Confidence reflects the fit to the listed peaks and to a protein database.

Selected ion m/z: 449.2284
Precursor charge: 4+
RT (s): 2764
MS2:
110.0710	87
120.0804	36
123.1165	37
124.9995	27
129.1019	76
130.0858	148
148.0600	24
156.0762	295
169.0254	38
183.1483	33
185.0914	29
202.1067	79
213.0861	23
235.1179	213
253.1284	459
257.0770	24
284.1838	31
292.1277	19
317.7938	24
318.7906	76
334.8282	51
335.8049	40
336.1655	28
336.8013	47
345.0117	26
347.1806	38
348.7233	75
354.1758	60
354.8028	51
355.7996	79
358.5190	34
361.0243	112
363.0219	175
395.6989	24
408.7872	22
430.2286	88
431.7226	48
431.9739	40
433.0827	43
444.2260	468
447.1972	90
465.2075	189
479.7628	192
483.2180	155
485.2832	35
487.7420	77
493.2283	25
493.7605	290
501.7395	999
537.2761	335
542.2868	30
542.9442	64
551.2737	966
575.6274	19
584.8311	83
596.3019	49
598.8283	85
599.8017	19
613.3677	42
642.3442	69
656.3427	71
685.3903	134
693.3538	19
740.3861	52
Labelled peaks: y1 at 156.08, y2 at 253.13, y3 at 354.18, y4 at 483.22, y5 at 596.30, y6 at 693.35, y6++ at 347.18, b2 at 213.09, b8++ at 501.74, b8+++ at 334.83, b9++ at 551.27, b10++ at 599.80, b11++ at 656.34, y2-H2O at 235.12, y3-H2O at 336.17, y4-H2O at 465.21, b8-NH3++ at 493.23, a2 at 185.09, H immonium at 110.07
Hits: {"DPANRRYEVPLETPH": "99%"}
Chemical formula: C78H120N24O25
Monoisotopic mass: 1792.8856 Da
Intensity explained: 51%
Protein: Lysosomal alpha-glucosidase (GAA, P10253)
Location: 185-199
Measured neutral mass: 1792.884 Da

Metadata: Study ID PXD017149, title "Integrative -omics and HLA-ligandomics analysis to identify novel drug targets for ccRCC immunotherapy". Material from Homo sapiens was analysed. Sample conditions: material: tumor tissue; clinical group: clear cell renal cell carcinoma; extract: HLA class II peptides (Tü39 and L243 immunoprecipitation). No protease step here; the peptides were measured undigested. The fragmentation method was HCD, and the measurements were made on LTQ Orbitrap.